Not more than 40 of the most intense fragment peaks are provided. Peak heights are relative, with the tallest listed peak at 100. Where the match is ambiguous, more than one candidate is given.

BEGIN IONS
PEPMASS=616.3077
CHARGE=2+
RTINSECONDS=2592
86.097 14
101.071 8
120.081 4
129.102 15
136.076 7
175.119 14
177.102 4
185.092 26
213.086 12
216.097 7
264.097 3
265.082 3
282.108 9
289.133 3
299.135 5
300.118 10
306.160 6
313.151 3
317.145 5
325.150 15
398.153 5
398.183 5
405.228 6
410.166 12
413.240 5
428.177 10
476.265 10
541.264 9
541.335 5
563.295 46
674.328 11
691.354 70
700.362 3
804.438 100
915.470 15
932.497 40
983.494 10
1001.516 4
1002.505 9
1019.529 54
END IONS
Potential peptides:
- DPSQLQSAVMR (prob. 0.99)
PTMs: none; Molecular formula: C50H86N16O18S; Calculated mass: 1230.6027 Da; Precursor mass error: -1.5 ppm; Explained intensity: 84%; From protein: Putative vacuolar protein sorting 26, vps26 (A0A3Q0KV65); Protein positions: 453-463; Protein's organism: Schistosoma mansoni; Residues whose order the peaks leave open: D1-P2
Peak labels: y1 at 175.119 | y2 at 306.160 | y3 at 405.228 | y4 at 476.265 | y5 at 563.295 | y6 at 691.354 | y7 at 804.438 | y8 at 932.497 | y9 at 1019.529 | b2 at 213.086 | b3 at 300.118 | b4 at 428.177 | b5 at 541.264 | y2-NH3 at 289.133 | y6-NH3 at 674.328 | y8-NH3 at 915.470 | y9-H2O at 1001.516 | y9-NH3 at 1002.505 | b3-H2O at 282.108 | b4-H2O at 410.166 | a2 at 185.092 | internal SQ at 216.097 | internal PSQ at 313.151 | immonium L/I at 86.097 | immonium Q at 101.071

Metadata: Species of origin: Schistosoma mansoni. Recorded for this sample: material: esophageal fragment of adult worm; time: adult, 45 days after mouse infection. Cleaved with trypsin. MS instrument: Q Exactive HF.